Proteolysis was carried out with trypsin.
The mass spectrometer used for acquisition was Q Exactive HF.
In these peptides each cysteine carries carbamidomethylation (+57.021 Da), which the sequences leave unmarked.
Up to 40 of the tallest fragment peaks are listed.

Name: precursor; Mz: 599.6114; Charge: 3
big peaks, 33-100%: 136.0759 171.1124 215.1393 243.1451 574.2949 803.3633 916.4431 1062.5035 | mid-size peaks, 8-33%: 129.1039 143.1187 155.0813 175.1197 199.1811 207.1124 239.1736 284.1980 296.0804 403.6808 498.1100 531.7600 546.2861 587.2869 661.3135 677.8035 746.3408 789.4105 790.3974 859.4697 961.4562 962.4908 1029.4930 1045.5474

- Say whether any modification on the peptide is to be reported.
  Negative.

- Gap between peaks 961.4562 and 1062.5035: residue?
  The spacing of 101.0473 matches threonine (T), whose residue mass is 101.0477.

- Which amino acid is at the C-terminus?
  Residue: arginine (R).

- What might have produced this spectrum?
  LEEAYETGDKDEIER
Match probability: 0.99

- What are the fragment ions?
  y1	175.1197
y4	546.2861
y5	661.3135
y6	789.4105
y8	961.4562
y9	1062.5035
y9 2+	531.7600
y11 2+	677.8035
a2	215.1393
imm. Y	136.0759
Likely interfering peptide: AVILGGDPSSGAR [z=2] - b2 171.1124, b3 284.1980, y6 574.2949, y8 746.3408, y9 803.3633, y10 916.4431